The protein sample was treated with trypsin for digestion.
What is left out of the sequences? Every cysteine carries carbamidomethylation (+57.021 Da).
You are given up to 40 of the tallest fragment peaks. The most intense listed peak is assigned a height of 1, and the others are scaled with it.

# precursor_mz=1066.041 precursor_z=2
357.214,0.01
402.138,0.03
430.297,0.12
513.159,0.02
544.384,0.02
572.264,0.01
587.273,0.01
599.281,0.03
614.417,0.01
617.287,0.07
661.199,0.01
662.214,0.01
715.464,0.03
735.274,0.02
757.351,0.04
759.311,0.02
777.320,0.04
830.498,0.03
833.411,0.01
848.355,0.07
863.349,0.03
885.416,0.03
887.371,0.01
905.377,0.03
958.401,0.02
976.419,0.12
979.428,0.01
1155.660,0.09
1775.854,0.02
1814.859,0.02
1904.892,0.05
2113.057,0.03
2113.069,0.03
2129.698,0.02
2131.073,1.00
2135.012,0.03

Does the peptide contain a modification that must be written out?
Nope.

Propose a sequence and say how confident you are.
LLECTCAGAPDLDTAIIVAK
Assignment confidence: very strong, 99%

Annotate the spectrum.
m/z 430.30: y4
m/z 614.42: y6
m/z 715.46: y7
m/z 830.50: y8
m/z 1155.66: y11
m/z 1775.85: y17
m/z 1904.89: y18
m/z 617.29: b5
m/z 777.32: b6
m/z 848.36: b7
m/z 905.38: b8
m/z 976.42: b9
m/z 1814.86: b17
m/z 599.28: b5-H2O
m/z 759.31: b6-H2O
m/z 887.37: b8-H2O
m/z 958.40: b9-H2O

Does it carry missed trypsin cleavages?
Missed cleavages: none.

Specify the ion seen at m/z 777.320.
Identity of m/z 777.320: b6 - the first 6 residues (LLECTC), charge 1+.